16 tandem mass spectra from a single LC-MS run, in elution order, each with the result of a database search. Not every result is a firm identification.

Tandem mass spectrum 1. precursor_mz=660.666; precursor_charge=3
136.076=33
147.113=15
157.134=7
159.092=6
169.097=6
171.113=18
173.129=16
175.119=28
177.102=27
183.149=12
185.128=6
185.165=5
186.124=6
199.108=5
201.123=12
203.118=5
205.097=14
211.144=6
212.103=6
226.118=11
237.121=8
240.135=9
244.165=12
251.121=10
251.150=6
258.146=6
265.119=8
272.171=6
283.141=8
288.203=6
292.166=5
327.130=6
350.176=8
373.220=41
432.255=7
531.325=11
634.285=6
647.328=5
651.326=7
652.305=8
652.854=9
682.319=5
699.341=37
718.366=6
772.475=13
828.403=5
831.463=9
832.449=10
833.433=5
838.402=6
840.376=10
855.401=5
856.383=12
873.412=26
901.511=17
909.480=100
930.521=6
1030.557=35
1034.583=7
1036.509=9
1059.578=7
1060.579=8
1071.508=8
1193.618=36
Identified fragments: y1+ +R 175.119, y3+ +PT 373.220, y6+ +PND 699.341, y6++ 350.176, y8+ +PL 909.480, b2+ +GF 205.097, b8+ 873.412, b10+ +PT 1071.508, y6-NH3+ 682.319, b8-H2O+ 855.401, b8-NH3+ 856.383, a2+ 177.102, internal-PAN 283.141, internal-PND 327.130
Putative peptide: GFEEKPANPTPLPNDPTR (prob. 90%)
Mods: none
Share of listed intensity explained: 40%
Cleavage: one end was not made by the enzyme

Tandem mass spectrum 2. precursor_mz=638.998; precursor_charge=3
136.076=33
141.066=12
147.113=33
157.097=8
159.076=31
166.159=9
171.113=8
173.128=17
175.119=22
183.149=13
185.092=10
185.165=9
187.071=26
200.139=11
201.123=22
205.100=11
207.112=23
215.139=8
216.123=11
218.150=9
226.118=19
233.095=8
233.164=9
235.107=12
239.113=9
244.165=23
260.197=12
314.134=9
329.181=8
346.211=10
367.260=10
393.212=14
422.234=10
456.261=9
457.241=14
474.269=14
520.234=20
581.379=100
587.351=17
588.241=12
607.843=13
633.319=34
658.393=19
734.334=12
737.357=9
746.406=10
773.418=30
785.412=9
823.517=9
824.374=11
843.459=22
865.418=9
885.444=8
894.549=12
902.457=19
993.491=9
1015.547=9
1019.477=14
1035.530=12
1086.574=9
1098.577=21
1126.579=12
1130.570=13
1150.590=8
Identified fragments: y1+ +K 147.113, y2+ +A 218.150, y3+ +Q 346.211, y4+ +Q 474.269, y5+ +L 587.351, y6+ +A 658.393, y7+ +D 773.418, y8+ +E 902.457, y9+ +L 1015.547, y10+ +D 1130.570, b2+ +DA 187.071, b7+ 785.412, b7++ 393.212, y2-H2O+ 200.139, y2-NH3+ 201.123, y3-NH3+ 329.181, y4-NH3+ 457.241, a2+ 159.076, parent-NH3+++ 633.319
Putative peptide: DAKNKLN(deam)DLEDALQQAK (prob. 50%); alternatively DAKN(deam)KLNDLEDALQQAK (prob. 35%)
The doubt is over which residue is modified.

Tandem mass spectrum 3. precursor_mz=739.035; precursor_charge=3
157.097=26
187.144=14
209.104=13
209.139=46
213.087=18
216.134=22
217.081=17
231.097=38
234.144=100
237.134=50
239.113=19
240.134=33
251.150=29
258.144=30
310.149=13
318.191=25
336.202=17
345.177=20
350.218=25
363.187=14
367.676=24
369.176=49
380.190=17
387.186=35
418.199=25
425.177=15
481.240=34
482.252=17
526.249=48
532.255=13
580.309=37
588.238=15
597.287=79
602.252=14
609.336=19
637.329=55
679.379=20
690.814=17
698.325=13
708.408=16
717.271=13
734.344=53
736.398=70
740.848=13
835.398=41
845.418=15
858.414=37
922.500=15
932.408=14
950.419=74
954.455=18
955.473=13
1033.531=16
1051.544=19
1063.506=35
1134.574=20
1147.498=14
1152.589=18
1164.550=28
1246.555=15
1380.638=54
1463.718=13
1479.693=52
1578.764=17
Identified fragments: y2+ +SK 234.144, y3+ +E 363.187, y4+ +Y 526.249, y5+ +A 597.287, y6+ +H 734.344, y6++ 367.676, b2+ +GV 157.097, b3+ +T 258.144, b4+ +E 387.186, b6+ +IH 637.329, b7+ +V 736.398, b9+ +VS 922.500, b10+ +E 1051.544, b11+ +T 1152.589, y2-H2O+ 216.134, y3-H2O+ 345.177, b3-H2O+ 240.134, b4-H2O+ 369.176, b10-H2O+ 1033.531, b11-H2O+ 1134.574, a6+ 609.336, internal-HA 209.104, internal-HV-CO 209.139, internal-TE-H2O 213.087, internal-SE 217.081, internal-TE 231.097, internal-HV 237.134, internal-IH 251.150, internal-HVV 336.202, internal-IHV 350.218, internal-EIH 380.190, internal-TEIH 481.240
Putative peptide: GVTEIHVVSETLDVHAYESK isolated at M+2 (prob. 90%)
Mods: none
Share of listed intensity explained: 59%

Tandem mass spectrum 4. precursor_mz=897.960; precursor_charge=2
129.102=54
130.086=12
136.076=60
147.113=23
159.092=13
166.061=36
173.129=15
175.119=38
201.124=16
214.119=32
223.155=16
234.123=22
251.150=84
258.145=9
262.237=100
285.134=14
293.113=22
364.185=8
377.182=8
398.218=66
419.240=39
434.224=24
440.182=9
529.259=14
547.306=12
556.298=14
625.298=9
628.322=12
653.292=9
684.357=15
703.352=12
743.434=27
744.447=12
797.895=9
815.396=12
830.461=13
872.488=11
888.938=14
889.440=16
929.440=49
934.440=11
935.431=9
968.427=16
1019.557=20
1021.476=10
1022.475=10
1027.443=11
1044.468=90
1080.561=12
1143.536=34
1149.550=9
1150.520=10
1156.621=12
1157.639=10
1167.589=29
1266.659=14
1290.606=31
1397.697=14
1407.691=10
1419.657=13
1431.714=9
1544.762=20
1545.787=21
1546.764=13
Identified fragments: y1+ +K 147.113, y4+ +SAE 434.224, y5+ +I 547.306, y12+ 1266.659, y13+ +M 1397.697, y14+ +F 1544.762, b2+ +IH 251.150, b3+ +F 398.218, b4+ +M 529.259, y1-H2O+ 129.102, y1-NH3+ 130.086, y2-H2O+ 258.145, a2+ 223.155, parent-NH3++ 889.440, imm(Y) 136.076
Putative peptide: IHFMLSSYGP(ox)VISAEK (prob. 60%); alternatively IHFM(ox)LSSYGPVISAEK (prob. 25%)
The doubt is over which residue is modified.

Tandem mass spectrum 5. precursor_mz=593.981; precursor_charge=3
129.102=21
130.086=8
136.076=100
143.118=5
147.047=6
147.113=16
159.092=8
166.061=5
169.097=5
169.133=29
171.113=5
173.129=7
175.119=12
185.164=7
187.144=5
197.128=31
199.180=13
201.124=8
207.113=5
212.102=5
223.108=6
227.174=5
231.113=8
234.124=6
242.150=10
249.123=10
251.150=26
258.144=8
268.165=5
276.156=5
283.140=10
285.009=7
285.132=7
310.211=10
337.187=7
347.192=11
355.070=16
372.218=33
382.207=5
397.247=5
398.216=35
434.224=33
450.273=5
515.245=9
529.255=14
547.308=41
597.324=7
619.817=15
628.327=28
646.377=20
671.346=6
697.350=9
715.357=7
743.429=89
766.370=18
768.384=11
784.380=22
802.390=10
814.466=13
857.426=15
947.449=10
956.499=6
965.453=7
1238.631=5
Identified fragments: y1+ +K 147.113, y2+ +E 276.156, y3+ +A 347.192, y4+ +S 434.224, y5+ +I 547.308, y6+ +V 646.377, y7+ +P 743.429, y7++ 372.218, b2+ +IH 251.150, b3+ +F 398.216, b4+ +M 529.255, y1-H2O+ 129.102, y1-NH3+ 130.086, y2-H2O+ 258.144, internal-PV-CO 169.133, internal-LS-CO 173.129, internal-PV 197.128, internal-LS 201.124, internal-HF 285.132, internal-PVI 310.211, internal-PVIS 397.247, internal-PVISAE 597.324, imm(Y) 136.076
Putative peptide: IHFMLSSYGPVISAEK isolated at M+1 (prob. 90%)
Mods: none
Share of listed intensity explained: 60%

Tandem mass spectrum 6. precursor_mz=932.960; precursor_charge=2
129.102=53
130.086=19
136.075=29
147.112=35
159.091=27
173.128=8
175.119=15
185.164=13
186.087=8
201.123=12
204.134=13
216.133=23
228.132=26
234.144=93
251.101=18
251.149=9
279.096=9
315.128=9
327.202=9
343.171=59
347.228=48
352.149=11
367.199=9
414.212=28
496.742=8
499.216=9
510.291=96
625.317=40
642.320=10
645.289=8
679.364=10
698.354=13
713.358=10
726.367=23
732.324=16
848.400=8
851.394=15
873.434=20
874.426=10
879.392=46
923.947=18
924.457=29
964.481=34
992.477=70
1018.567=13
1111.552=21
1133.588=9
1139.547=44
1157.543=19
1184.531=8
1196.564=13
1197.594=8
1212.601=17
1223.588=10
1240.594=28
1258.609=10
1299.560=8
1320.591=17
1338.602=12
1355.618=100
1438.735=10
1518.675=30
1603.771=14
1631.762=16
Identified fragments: y1+ +K 147.112, y2+ +S 234.144, y3+ +L 347.228, y4+ +Y 510.291, y5+ +N(deam) 625.317, y6+ +T 726.367, y7+ +F 873.434, y9+ +FI 1133.588, b3+ +RAD 343.171, b7+ 645.289, b8+ +S 732.324, b9+ +F 879.392, b10+ +I 992.477, b10++ 496.742, b11+ +F 1139.547, b12+ +T 1240.594, b13+ +N(deam) 1355.618, b14+ +Y 1518.675, b15+ +L 1631.762, y1-H2O+ 129.102, y1-NH3+ 130.086, y2-H2O+ 216.133, b13-NH3+ 1338.602, b16-NH3++ 851.394, a10+ 964.481, a11+ 1111.552, a12+ 1212.601, a15+ 1603.771, parent-H2O++ 923.947, internal-LS-CO 173.128, internal-LS 201.123, internal-N(deam)Y-CO 251.101, internal-N(deam)Y 279.096, imm(Y) 136.075, parent-H2O++ 13C 924.457
Putative peptide: RADGSGTSFIFTN(deam)YLSK (prob. 99%)
Mods: deamidation on N13
Share of listed intensity explained: 76%

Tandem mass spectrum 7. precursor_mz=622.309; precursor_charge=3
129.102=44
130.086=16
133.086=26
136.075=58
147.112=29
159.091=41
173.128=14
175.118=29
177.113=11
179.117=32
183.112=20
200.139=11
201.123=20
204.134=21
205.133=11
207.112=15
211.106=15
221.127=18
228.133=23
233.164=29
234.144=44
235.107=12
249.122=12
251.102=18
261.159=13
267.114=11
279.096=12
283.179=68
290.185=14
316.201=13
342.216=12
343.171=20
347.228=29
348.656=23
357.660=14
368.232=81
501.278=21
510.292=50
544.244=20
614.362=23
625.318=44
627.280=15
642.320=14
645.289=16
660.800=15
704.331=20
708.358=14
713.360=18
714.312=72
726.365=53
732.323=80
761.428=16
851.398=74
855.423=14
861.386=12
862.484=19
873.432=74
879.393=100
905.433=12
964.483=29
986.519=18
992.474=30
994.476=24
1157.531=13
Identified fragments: y1+ +K 147.112, y2+ +S 234.144, y3+ +L 347.228, y4+ +Y 510.292, y5+ +N(deam) 625.318, y6+ +T 726.365, y7+ +F 873.432, y8+ +I 986.519, b3+ +RAD 343.171, b6+ +GSG 544.244, b7+ +T 645.289, b8+ +S 732.323, b9+ +F 879.393, b10+ +I 992.474, y1-H2O+ 129.102, y1-NH3+ 130.086, y6-H2O+ 708.358, y7-H2O+ 855.423, b7-H2O+ 627.280, b8-H2O+ 714.312, b8-H2O++ 357.660, b9-H2O+ 861.386, a8+ 704.331, a9+ 851.398, a10+ 964.483, internal-LS-CO 173.128, internal-LS-H2O 183.112, internal-LS 201.123, internal-SF-CO 207.112, internal-FT-CO 221.127, internal-FI-CO 233.164, internal-SF 235.107, internal-FT 249.122, internal-N(deam)Y-CO 251.102, internal-FI 261.159, internal-N(deam)Y 279.096, imm(Y) 136.075
Putative peptide: RADGSGTSFIFTN(deam)YLSK (prob. 99%)
Mods: deamidation on N13
Share of listed intensity explained: 66%

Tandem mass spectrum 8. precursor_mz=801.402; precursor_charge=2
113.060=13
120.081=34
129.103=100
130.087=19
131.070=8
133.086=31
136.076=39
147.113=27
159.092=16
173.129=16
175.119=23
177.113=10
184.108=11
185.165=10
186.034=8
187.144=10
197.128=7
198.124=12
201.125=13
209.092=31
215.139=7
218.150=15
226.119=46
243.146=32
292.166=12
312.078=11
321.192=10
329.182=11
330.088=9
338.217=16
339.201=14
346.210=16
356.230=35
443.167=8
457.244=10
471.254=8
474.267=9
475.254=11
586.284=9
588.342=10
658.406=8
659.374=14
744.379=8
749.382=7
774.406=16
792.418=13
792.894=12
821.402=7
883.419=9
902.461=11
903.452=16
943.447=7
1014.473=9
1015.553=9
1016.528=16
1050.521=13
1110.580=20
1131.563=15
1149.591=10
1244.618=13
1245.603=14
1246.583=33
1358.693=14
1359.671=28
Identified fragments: y1+ +K 147.113, y2+ +A 218.150, y3+ +Q 346.210, y4+ +Q(deam) 475.254, y5+ +L 588.342, y6+ +A 659.374, y7+ +D 774.406, y8+ +E 903.452, y9+ +L 1016.528, y10+ +D 1131.563, y11+ +N(deam) 1246.583, y12+ +L 1359.671, y13++ +K 744.379, b2+ +NK 243.146, b3+ +L 356.230, b4+ +N(deam) 471.254, b5+ +D 586.284, b8+ +LED 943.447, b9+ +A 1014.473, y1-H2O+ 129.103, y1-NH3+ 130.087, y2-NH3+ 201.125, y3-NH3+ 329.182, y4-H2O+ 457.244, b2-NH3+ 226.119, b3-H2O+ 338.217, b3-NH3+ 339.201, parent-NH3++ 792.894
Putative peptide: NKLN(deam)DLEDALQ(deam)QAK (prob. 90%); alternatively NKLN(deam)DLEDALQQ(deam)AK (prob. 5%)
The doubt is over which residue is modified.
Mods: deamidation on N4 and deamidation on Q11
Share of listed intensity explained: 53%

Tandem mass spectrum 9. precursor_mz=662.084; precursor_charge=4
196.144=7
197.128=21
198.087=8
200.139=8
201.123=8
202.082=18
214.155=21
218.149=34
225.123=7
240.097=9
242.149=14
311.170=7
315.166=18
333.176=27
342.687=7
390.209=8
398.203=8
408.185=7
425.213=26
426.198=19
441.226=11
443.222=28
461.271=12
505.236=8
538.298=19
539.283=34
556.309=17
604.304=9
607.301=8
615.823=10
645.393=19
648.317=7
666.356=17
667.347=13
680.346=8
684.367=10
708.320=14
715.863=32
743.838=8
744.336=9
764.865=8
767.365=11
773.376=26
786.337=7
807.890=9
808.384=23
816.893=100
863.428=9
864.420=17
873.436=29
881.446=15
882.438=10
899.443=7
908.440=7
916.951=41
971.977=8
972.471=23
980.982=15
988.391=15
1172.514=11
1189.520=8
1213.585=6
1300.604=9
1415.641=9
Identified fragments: y2+ +AK 218.149, y3+ +D 333.176, y4+ +K 461.271, y6+ +AL 645.393, y11++ 615.823, y12++ +E 680.346, y13++ +A 715.863, y14++ +D 773.376, y15++ +S 816.893, y16++ +I 873.436, y17++ +S 916.951, y18++ +Q 980.982, b2+ +QI 242.149, b4+ +SN 443.222, b5+ +L 556.309, b6+ +Q 684.367, y2-H2O+ 200.139, y2-NH3+ 201.123, y3-H2O+ 315.166, y14-NH3++ 764.865, y15-H2O++ 807.890, y15-NH3++ 808.384, y17-NH3++ 908.440, y18-H2O++ 971.977, y18-NH3++ 972.471, b2-NH3+ 225.123, b3-H2O+ 311.170, b4-H2O+ 425.213, b4-NH3+ 426.198, b5-H2O+ 538.298, b5-NH3+ 539.283, b6-H2O+ 666.356, b6-NH3+ 667.347, b8-H2O+ 881.446, b8-NH3+ 882.438, a2+ 214.155, internal-SN 202.082
Putative peptide: QISNLQQSISDAEQRGEN(deam)ALKDAK isolated at M+1 (prob. 90%)
Mods: deamidation on N18
Share of listed intensity explained: 74%

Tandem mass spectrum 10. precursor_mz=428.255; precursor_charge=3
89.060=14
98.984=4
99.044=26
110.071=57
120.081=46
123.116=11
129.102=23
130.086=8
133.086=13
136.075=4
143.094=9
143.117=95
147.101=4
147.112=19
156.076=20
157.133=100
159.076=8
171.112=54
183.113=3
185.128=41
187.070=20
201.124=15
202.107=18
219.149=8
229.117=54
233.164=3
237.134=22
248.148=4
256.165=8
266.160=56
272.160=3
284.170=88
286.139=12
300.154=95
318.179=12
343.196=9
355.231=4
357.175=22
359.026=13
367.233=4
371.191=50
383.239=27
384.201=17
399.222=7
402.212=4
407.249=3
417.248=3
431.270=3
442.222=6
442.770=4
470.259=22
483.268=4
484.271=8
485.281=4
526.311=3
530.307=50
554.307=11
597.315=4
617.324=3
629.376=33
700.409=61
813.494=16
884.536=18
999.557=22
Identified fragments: nothing assigned
Putative peptide: no confident match

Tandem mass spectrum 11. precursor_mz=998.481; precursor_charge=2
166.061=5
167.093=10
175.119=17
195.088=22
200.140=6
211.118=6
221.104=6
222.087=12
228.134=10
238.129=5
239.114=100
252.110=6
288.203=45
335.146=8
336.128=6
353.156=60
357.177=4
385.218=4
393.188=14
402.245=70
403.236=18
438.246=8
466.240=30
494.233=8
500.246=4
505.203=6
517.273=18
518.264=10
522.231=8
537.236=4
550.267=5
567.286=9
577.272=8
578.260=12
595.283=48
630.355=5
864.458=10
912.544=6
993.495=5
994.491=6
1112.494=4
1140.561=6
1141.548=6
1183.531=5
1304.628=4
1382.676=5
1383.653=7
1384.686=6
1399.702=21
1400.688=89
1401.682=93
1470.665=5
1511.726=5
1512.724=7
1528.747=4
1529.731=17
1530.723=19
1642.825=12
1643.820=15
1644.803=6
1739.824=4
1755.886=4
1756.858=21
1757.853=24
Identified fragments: y1+ +R 175.119, y2+ +L 288.203, y3+ +N(deam) 403.236, y4+ +N 517.273, y5+ +I 630.355, y7+ +SF 864.458, y8+ +E 993.495, y9+ +F 1140.561, y11+ +PY 1400.688, y12+ +E 1529.731, y13+ +L 1642.825, y14+ +N 1756.858, b2+ +TH 239.114, b3+ +N 353.156, b4+ +L 466.240, b5+ +E 595.283, y3-H2O+ 385.218, y4-NH3+ 500.246, y11-H2O+ 1382.676, y11-NH3+ 1383.653, y12-H2O+ 1511.726, y14-NH3+ 1739.824, b2-H2O+ 221.104, b3-H2O+ 335.146, b3-NH3+ 336.128, b5-H2O+ 577.272, b5-NH3+ 578.260, a2+ 211.118, a4+ 438.246, a5+ 567.286, internal-NL-CO 200.140, internal-NL 228.134, internal-HN 252.110, internal-NLE 357.177, internal-HNLE 494.233, internal-EPYF 537.236, y8+ 13C 994.491, y11+ 13C 1401.682, y12-H2O+ 13C 1512.724, y12+ 13C 1530.723, y13+ 13C 1643.820, y14+ 13C 1757.853
Putative peptide: THNLEPYFESFINN(deam)LR isolated at M+1 (prob. 55%); alternatively THNLEPYFESFIN(deam)NLR isolated at M+1 (prob. 15%)

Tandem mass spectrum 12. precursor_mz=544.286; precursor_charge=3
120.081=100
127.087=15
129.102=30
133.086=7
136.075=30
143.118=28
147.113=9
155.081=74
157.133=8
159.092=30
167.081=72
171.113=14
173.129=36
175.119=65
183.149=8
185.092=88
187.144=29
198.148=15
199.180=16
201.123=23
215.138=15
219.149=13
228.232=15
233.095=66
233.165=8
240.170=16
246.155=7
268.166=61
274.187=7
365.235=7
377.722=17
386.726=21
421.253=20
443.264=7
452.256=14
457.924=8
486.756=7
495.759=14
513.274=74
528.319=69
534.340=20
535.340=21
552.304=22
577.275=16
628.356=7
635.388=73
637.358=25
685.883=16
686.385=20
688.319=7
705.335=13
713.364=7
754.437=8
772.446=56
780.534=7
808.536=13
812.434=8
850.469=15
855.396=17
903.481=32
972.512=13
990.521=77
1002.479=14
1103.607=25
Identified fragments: nothing assigned
Putative peptide: not identified

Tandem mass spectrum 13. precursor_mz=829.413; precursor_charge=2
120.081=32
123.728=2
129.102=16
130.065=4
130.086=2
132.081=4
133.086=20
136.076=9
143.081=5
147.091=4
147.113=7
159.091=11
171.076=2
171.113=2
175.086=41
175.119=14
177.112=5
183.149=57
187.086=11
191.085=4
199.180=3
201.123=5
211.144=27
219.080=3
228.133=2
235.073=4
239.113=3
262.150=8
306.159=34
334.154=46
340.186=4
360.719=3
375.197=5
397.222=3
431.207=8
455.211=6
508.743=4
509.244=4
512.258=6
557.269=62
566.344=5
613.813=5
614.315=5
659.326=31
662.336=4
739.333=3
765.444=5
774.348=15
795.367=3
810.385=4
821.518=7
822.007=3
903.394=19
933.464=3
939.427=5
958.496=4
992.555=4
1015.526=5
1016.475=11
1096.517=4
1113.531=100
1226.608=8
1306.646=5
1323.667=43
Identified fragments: y1+ +R 175.119, y3+ +AE 375.197, y4+ +H 512.258, y5+ +F 659.326, y6+ +D 774.348, y7+ +E 903.394, y8+ +L 1016.475, y8++ 508.743, y9+ +P 1113.531, y9++ 557.269, y10+ +L 1226.608, y10++ 613.813, y11+ +P 1323.667, y11++ 662.336, b2+ +FW 334.154, b3+ +P 431.207, y11-NH3+ 1306.646, a2+ 306.159, internal-PL-CO 183.149, internal-PL 211.144, internal-PLE 340.186, internal-WPL 397.222, internal-PLED 455.211, imm(F) 120.081, imm(W) 159.091, y8++ 13C 509.244, y10++ 13C 614.315
Putative peptide: FWPLPLEDFHAER isolated at M+1 (prob. 99%)
Mods: none
Share of listed intensity explained: 72%

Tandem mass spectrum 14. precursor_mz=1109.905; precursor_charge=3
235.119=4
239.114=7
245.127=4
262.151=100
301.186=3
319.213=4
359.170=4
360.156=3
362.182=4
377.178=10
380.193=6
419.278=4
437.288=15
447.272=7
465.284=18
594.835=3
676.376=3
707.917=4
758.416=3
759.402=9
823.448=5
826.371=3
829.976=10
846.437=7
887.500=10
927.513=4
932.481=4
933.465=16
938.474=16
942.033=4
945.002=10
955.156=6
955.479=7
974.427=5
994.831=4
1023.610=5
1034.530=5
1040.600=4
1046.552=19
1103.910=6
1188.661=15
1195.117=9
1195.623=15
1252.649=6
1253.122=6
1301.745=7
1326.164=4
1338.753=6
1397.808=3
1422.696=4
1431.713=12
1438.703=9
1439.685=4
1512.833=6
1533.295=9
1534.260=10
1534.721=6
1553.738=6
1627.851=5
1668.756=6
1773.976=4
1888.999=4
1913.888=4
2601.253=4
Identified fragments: y2+ +SR 262.151, y3+ +N(deam) 377.178, y7+ 759.402, y8+ +S 846.437, y9+ +S 933.465, y10+ +L 1046.552, y22++ 1195.623, y23++ +N(deam) 1253.122, b4+ 465.284, b6+ +PN 676.376, b7+ +F 823.448, b8+ +N(deam) 938.474, b13+ 1438.703, y2-NH3+ 245.127, y3-H2O+ 359.170, y3-NH3+ 360.156, b4-H2O+ 447.272, b14-H2O+ 1534.721, a4+ 437.288, parent-H2O+++ 1103.910, internal-HP 235.119, internal-TH 239.114
Putative peptide: IITHPNFN(deam)GNTLDNDIM(ox)LIKLSSPATLN(deam)SR (prob. 90%)
Mods: deamidation on N8, oxidation on M17 and deamidation on N28
Share of listed intensity explained: 55%

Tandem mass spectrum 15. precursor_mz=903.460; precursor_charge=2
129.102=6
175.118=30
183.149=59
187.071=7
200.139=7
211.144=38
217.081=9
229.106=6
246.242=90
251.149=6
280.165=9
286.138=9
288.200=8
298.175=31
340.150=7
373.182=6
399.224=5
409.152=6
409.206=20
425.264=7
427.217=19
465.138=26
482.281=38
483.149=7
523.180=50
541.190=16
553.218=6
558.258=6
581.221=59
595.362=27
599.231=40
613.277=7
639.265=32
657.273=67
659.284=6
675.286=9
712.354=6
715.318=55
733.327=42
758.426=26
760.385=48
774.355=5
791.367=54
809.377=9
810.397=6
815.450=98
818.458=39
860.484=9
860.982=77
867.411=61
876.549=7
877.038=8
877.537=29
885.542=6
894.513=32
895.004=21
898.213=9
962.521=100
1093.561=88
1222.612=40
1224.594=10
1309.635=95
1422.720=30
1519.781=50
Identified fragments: y1+ +R 175.118, y2+ +L 288.200, y3+ +H 425.264, y4+ +G 482.281, y5+ +I 595.362, y6+ +Y 758.426, y7+ +G 815.450, y8+ +F 962.521, y9+ +M 1093.561, y10+ +E 1222.612, y11+ +S 1309.635, y12+ +L 1422.720, y13+ +P 1519.781, y13++ 760.385, b2+ +AD 187.071, b3+ +V 286.138, b7+ 712.354, internal-PLS-H2O 280.165, internal-PLS 298.175, internal-PLSE 427.217, internal-PLSEM 558.258
Putative peptide: ADVPLSEMFGYIGHLR isolated at M+1 (prob. 99%)
Mods: none
Share of listed intensity explained: 42%

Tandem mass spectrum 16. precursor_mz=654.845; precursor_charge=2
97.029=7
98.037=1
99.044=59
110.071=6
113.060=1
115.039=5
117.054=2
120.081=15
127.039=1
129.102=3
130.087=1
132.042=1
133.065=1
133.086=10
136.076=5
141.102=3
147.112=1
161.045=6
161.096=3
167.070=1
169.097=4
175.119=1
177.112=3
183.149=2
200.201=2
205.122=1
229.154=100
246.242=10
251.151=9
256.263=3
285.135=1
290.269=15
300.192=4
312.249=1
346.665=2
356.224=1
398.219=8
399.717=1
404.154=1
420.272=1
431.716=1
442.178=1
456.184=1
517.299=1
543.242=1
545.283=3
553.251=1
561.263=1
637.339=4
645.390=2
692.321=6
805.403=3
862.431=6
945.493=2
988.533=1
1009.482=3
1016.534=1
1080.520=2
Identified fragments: y2+ +PL 229.154, y3+ +A 300.192, b2+ +LH 251.151, b3+ +F 398.219, b4+ +F 545.283, b5+ +M(ox) 692.321, b5++ 346.665, b6+ +I 805.403, b7+ +G 862.431, b7++ 431.716, b8+ +F 1009.482, b9+ +A 1080.520, b8-CH4SO+ 945.493, b9-CH4SO+ 1016.534, internal-AP-CO 141.102, internal-AP 169.097, internal-HF 285.135, internal-FFM(ox) 442.178, imm(H) 110.071, imm(F) 120.081
Putative peptide: LHFFM(ox)IGFAPL (prob. 99%)
Mods: oxidation on M5
Share of listed intensity explained: 52%
Cleavage: one end was not made by the enzyme

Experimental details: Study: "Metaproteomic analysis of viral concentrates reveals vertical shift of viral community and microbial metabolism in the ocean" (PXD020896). Metaproteomic study of seawater exoproteins (viral concentrates, 10 kDa to 0.2 µm) collected from the deep chlorophyll maximum (75 m), the upper mesopelagic (200 m) and the bathypelagic (3000 m) layers at one open-ocean station. It asks how viral and microbial extracellular proteins and their metabolic functions change with depth. Duplicate samples come from the chlorophyll maximum and single samples from each deeper layer. The sample: organism: marine metagenome; material: seawater viral concentrate; extract: exoproteins 10 kDa to 0.2 µm, TCA/acetone precipitated. The digestion used trypsin. Fragmentation by HCD; spectra measured on Q Exactive.